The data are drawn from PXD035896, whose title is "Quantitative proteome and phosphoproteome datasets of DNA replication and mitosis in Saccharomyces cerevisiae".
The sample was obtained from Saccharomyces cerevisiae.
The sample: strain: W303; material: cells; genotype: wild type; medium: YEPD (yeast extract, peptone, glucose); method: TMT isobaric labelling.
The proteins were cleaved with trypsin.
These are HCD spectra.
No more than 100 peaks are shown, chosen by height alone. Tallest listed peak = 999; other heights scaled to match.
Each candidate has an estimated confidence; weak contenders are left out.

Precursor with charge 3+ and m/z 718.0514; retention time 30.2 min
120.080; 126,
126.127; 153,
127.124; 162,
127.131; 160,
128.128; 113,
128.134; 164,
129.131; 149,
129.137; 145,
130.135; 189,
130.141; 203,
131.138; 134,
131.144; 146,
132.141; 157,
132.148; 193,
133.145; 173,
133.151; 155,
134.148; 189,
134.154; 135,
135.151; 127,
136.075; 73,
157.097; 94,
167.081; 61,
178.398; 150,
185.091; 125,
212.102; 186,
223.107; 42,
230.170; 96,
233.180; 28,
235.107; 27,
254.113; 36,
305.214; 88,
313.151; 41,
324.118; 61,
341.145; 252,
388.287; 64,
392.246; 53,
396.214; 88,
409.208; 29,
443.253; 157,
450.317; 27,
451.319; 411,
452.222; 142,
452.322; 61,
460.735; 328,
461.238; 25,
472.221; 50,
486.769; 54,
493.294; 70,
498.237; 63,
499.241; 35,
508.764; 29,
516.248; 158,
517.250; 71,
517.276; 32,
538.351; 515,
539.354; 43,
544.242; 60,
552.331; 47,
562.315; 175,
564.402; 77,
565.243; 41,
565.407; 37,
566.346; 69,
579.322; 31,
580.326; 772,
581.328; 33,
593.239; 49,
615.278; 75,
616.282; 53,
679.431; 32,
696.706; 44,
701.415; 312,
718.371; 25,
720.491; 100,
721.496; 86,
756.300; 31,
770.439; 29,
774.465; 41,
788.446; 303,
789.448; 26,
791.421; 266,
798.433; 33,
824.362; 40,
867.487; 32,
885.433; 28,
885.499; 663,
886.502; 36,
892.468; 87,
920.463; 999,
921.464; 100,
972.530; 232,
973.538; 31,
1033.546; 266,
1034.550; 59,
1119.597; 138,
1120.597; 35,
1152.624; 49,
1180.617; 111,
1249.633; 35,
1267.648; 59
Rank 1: (tmtpro)-STSPNEIFSPSYSK(tmtpro)
Conf.: very high, 99%
Could also be: none
Mods: a TMTpro tag on the N-terminus and a TMTpro tag on K14
Elemental formula: C84[13C]14H152N18[15N]4O31
Calculated mass: 2151.1345 Da
Explained intensity: 80%
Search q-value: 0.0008
Protein match: Nucleoporin NUP145 (NUP145, P49687)
Organism: Saccharomyces cerevisiae
Measured neutral mass: 2151.132 Da
Assignments:
- b6, 920.46
- b3, 580.33
- y5, 885.50
- y2, 538.35
- y1, 451.32
- y3, 701.42
- y4, 788.45
- b5, 791.42
- b7, 1033.55
- internal PNE, 341.15
- y6, 972.53
- tag reporter, 130.14
- tag reporter, 132.15
- tag reporter, 134.15
- tag reporter, 130.14
- internal PN, 212.10
- b3-H2O, 562.32
- tag reporter, 133.15
- tag reporter, 128.13
- tag reporter, 127.12
- tag reporter, 127.13
- tag reporter, 132.14
- y5++, 443.25
- tag reporter, 133.15
- tag reporter, 126.13
- tag reporter, 129.13
- tag reporter, 131.14
- tag reporter, 129.14
- y7, 1119.60
- tag reporter, 134.15
- tag reporter, 131.14
- tag reporter, 135.15
- F immonium, 120.08
- internal SP, 185.09
- tag reporter, 128.13
- b8, 1180.62
- b6 iso1, 921.46
- internal SP-CO, 157.10
- whole tag, 305.21
- a6, 892.47
- Y immonium, 136.08
- b2, 493.29
- y1 iso1, 452.32
- internal SP-H2O, 167.08
- b9, 1267.65
- b7 iso1, 1034.55
- y6++, 486.77
- b1, 392.25
- a8, 1152.62
- a3, 552.33
- y2 iso1, 539.35
- y5 iso1, 886.50
- b9-H2O, 1249.63
- y7 iso1, 1120.60
- b3 iso1, 581.33
- y5-H2O, 867.49
- y6 iso1, 973.54
- y4-H2O, 770.44
- internal FS, 235.11
- y4 iso1, 789.45